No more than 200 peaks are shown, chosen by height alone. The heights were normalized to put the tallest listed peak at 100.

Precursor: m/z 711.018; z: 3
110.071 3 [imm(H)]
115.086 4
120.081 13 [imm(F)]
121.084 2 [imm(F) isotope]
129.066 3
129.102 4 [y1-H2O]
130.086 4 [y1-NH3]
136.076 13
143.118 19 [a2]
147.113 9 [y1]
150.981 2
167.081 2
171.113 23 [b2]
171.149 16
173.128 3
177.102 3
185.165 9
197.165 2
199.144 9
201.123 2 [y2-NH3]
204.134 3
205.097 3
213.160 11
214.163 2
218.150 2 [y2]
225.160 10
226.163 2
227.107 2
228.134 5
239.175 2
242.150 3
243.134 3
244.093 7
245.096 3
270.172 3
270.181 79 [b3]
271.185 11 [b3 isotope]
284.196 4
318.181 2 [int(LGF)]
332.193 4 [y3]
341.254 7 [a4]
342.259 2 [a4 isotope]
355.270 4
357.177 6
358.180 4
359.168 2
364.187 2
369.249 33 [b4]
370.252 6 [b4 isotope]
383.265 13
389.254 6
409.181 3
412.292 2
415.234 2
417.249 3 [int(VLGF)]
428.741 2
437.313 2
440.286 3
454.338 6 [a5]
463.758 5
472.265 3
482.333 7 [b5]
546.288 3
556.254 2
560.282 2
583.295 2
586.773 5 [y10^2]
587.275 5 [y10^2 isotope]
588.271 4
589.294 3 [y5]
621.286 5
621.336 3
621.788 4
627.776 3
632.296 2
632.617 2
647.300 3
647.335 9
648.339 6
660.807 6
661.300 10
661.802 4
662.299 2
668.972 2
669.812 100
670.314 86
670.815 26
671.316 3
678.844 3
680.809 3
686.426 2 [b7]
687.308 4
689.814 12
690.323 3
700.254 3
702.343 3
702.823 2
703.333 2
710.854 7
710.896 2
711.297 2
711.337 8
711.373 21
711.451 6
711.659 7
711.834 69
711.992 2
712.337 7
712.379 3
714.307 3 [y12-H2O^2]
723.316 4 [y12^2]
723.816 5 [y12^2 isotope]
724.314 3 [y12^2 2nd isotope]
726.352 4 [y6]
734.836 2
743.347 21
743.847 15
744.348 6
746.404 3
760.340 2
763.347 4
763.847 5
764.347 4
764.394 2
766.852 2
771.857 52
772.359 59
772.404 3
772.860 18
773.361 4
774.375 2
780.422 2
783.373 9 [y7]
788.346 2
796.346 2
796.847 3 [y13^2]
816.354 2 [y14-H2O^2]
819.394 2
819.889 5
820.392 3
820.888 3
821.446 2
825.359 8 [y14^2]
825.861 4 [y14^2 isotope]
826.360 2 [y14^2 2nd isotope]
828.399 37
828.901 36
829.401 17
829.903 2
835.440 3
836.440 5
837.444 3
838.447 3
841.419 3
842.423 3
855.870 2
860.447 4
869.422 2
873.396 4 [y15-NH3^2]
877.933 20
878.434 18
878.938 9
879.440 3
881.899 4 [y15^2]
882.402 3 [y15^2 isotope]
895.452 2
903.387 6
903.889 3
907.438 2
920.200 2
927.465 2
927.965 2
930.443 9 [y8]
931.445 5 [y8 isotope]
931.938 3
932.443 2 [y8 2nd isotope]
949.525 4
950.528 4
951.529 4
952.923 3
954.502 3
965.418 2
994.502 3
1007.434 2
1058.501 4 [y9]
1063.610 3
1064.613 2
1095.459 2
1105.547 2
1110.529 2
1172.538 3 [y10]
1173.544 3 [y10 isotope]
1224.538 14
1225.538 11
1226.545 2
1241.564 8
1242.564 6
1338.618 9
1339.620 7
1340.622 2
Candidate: GLVVLGFP(+15.99)C(+57.02)NQFGHQENAK (highly likely)
Mods: oxidation on P8 and carbamidomethylation on C9 | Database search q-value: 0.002 | From protein: Glutathione peroxidase 1 (GPX1, P07203) | Residues: 70-88 | Protein's organism: Homo sapiens | Stretches of unproven order: G1-L2, P8-C9, Q15-E16

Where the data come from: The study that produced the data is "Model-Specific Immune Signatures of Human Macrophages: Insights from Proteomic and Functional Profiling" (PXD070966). Sample species: Homo sapiens. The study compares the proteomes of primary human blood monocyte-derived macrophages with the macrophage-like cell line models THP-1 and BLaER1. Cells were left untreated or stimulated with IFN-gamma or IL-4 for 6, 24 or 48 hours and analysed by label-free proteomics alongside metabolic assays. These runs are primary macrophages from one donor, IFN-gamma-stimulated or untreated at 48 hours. Experimental condition: material: PBMC-derived macrophages; treatment: IFN-gamma; dose: 10 ng/mL; time: 48 h; medium: RPMI-1640 with 5% human serum and M-CSF. Proteolysis: trypsin. Fragment spectra were generated by HCD and measured on Orbitrap Exploris 480.